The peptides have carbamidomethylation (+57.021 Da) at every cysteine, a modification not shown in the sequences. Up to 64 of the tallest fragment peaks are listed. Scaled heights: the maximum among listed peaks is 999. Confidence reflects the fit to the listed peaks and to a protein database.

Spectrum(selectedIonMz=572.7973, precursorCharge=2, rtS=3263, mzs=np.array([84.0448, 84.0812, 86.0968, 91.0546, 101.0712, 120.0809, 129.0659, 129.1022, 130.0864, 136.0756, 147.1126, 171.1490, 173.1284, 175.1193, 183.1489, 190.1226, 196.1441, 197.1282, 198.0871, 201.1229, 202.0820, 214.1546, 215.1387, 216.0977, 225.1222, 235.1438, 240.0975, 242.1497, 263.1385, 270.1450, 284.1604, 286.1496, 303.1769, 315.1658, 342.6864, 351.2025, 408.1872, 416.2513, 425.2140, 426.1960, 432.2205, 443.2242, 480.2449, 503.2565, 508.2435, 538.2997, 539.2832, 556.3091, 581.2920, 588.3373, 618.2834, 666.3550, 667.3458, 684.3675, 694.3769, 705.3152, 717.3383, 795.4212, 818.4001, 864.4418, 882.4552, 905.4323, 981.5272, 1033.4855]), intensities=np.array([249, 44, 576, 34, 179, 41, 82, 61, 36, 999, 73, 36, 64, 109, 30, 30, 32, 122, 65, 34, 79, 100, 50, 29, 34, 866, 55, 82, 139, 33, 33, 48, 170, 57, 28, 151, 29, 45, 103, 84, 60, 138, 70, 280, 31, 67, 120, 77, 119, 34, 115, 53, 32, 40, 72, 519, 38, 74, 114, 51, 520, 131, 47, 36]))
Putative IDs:
1. YVSTLTEGFK (confidence 0.99)
Formula: C53H81N11O17
Monoisotopic mass: 1143.5812 Da
Precursor mass error: -1.0 ppm
Protein match: Putative tetratricopeptide repeat domain protein (PBR_1997, D8DWG4)
Order taken from the database: G8-F9
Identified fragments: 84.0448 [imm(E-H2O)] | 84.0812 [imm(K-NH3)] | 86.0968 [imm(L/I)] | 120.0809 [imm(F)] | 129.1022 [y1-H2O] | 130.0864 [y1-NH3] | 136.0756 [imm(Y)] | 147.1126 [y1] | 197.1282 [TL-H2O internal] | 215.1387 [TL internal] | 235.1438 [a2] | 263.1385 [b2] | 351.2025 [y3] | 480.2449 [y4] | 581.2920 [y5] | 694.3769 [y6] | 795.4212 [y7] | 864.4418 [y8-H2O] | 882.4552 [y8] | 981.5272 [y9]
Probably co-isolated: QISNLQQSISDAEQR (3+, m/z 572.95): 175.1193 [y1] | 242.1497 [b2] | 303.1769 [y2] | 432.2205 [y3] | 443.2242 [b4] | 503.2565 [y4] | 556.3091 [b5] | 618.2834 [y5] | 684.3675 [b6] | 705.3152 [y6] | 818.4001 [y7] | 905.4323 [y8] | 1033.4855 [y9]

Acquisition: Taxon: Segatella baroniae B14. The sample: strain: B14; material: cells; medium: M2-B. Proteins were proteolysed with trypsin. Instrument and fragmentation method: Q Exactive HF, HCD.